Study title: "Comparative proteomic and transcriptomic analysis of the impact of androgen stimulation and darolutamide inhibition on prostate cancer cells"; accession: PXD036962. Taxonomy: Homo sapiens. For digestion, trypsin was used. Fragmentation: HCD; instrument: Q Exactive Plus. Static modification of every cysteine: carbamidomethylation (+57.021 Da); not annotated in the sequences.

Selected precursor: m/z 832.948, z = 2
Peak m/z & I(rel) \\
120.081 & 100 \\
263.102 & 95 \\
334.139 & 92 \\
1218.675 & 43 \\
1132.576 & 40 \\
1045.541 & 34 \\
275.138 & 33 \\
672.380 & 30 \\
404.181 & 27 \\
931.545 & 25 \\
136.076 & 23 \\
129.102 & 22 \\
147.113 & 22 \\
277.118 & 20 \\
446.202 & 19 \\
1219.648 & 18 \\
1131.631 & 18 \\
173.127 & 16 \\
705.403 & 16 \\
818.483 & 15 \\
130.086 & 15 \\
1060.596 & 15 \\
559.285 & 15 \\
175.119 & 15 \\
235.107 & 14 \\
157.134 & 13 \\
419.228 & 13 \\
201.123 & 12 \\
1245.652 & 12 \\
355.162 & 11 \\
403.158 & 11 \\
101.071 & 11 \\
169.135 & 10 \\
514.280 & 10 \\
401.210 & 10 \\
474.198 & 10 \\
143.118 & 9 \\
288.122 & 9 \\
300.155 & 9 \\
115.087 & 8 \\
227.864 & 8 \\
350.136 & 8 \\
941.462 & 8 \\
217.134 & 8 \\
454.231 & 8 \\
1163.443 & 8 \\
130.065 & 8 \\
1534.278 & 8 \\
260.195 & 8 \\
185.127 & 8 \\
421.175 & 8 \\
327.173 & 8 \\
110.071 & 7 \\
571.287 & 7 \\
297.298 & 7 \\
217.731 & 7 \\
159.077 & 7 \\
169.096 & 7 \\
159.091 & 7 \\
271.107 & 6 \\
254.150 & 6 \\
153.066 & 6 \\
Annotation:
- y1, 147.113
- y2, 260.195
- y5, 705.403
- y6, 818.483
- y7, 931.545
- y8, 1060.596
- y9, 1131.631
- y10, 1218.675
- b2, 263.102
- b3, 334.139
- y1-H2O, 129.102
- y1-NH3, 130.086
- a2, 235.107
- internal AI-CO, 157.134
- internal SA, 159.077
- internal IS-CO, 173.127
- internal AI, 185.127
- internal IS, 201.123
- internal DAI, 300.155
- internal LNW[Dioxidation], 446.202
- internal LLNW[Dioxidation], 559.285
- imm F, 120.081
- imm W, 159.091
Possible identities: {"FDAISAELLNW[Dioxidation]ILK": "good"}
Modified residues: dioxidation on W11; Matched intensity: 55%; Bond coverage: 10 of 13; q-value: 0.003; Protein match: Utrophin (UTRN, P46939); Protein's organism: Homo sapiens